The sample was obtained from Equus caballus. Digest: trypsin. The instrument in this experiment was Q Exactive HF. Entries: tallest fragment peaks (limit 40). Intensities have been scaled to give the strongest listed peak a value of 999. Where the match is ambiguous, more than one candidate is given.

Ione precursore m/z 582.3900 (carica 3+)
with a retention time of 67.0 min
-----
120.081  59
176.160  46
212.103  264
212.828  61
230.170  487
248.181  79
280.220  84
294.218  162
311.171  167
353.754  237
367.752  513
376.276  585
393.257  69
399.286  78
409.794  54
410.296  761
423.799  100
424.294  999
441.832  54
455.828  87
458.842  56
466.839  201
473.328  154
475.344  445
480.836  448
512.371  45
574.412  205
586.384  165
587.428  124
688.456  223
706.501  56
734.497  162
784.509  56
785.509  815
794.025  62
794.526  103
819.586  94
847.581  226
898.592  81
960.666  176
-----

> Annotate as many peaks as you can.
y1 = 376.276; y2 = 473.328; y5 = 785.509; y5²⁺ = 393.257; y6 = 898.592; b2 = 734.497; b2²⁺ = 367.752; b3 = 847.581; b3²⁺ = 424.294; b4 = 960.666; b4²⁺ = 480.836; a2 = 706.501; a3 = 819.586; immonium F = 120.081; cleaved tag = 230.170

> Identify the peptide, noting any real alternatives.
(tmt)-FK(tmt)LLQALPK(tmt), 95%

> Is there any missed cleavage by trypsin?
n = 1; after K2.

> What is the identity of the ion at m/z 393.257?
It is y5²⁺ at m/z 393.257: the last 5 residues (QALPK), charge 2+.

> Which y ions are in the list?
y1, y2, y5 and y6.

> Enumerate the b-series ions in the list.
b2, b3 and b4.